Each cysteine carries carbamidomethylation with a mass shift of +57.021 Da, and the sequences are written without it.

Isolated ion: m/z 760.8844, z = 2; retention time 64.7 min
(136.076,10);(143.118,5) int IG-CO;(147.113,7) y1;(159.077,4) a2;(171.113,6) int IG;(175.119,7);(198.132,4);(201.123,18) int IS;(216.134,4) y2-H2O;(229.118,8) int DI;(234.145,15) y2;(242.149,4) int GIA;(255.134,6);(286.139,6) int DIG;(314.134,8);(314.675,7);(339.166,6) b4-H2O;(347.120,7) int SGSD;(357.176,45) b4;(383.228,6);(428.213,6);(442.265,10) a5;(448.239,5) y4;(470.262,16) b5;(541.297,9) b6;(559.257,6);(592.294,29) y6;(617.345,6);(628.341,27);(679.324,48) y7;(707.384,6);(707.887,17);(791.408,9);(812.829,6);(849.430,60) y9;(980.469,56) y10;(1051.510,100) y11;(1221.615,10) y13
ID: ADIGIAMGISGSDVSK, probability 99%
Chemical formula: C63H109N17O24S; Calculated mass: 1519.7552 Da; Mass error: -0.6 ppm; Bond coverage: 10 of 15; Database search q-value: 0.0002; Protein match: Sodium/potassium-transporting ATPase subunit alpha-2 (Atp1a2, Q6PIE5); Position in protein: 725-740; Measured neutral mass: 1519.754 Da; Residues whose order the peaks leave open: A1-I3, G8-I9, G11-S12, D13-V14

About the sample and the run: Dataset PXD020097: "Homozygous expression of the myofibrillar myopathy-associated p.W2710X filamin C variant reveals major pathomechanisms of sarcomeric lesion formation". The sample material stems from Mus musculus. Laser microdissection of type I and II soleus fiber sarcoplasm; formic acid lysis, reduction/alkylation, tryptic digestion; ~200 ng peptides on UltiMate 3000 nano LC coupled to Q Exactive, label-free DDA; Mascot search, spectral counting. Sample details: material: soleus muscle fiber sarcoplasm, laser-microdissected; extract: tryptic digest. Digestion was done with trypsin. MS/MS acquired on Q Exactive.